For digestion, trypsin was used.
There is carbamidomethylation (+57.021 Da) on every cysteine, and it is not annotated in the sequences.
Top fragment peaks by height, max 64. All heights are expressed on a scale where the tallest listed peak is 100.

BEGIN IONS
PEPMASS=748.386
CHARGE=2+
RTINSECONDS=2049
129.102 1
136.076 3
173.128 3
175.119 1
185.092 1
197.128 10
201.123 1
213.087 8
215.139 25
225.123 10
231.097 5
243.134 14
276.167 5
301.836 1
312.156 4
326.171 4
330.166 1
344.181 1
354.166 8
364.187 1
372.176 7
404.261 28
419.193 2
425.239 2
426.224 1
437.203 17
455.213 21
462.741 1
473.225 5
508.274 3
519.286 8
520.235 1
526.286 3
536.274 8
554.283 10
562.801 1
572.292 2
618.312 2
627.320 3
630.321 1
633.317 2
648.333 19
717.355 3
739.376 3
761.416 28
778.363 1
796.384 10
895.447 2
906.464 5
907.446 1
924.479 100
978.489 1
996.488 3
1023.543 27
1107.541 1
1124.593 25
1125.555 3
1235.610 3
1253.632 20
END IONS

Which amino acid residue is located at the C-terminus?
That is lysine (K).

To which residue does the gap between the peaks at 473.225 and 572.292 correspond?
Taking the difference yields 99.067, in agreement with valine (V), residue mass 99.068.

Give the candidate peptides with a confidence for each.
ELETVYLEDTRK
Probability: 0.99
Alternative assignments: -

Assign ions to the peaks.
129.102 -> y1-18, 136.076 -> Imm-Y, 173.128 -> internal TV-28, 201.123 -> internal TV, 213.087 -> internal ET-18, 215.139 -> a2, 225.123 -> b2-18, 231.097 -> internal ET, 243.134 -> b2, 312.156 -> internal ETV-18, 330.166 -> internal ETV, 344.181 -> a3, 354.166 -> b3-18, 364.187 -> internal TVY, 372.176 -> b3, 404.261 -> y3, 455.213 -> b4-18, 462.741 -> y7^2, 473.225 -> b4, 519.286 -> y4, 554.283 -> b5-18, 562.801 -> y9^2, 572.292 -> b5, 618.312 -> y10-18^2, 627.320 -> y10^2, 630.321 -> y5-18, 648.333 -> y5, 739.376 -> prec-18^2, 761.416 -> y6, 906.464 -> y7-18, 907.446 -> y7-17, 924.479 -> y7, 1023.543 -> y8, 1124.593 -> y9, 1235.610 -> y10-18, 1253.632 -> y10

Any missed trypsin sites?
Missed cleavages: 1; C-terminal to R11.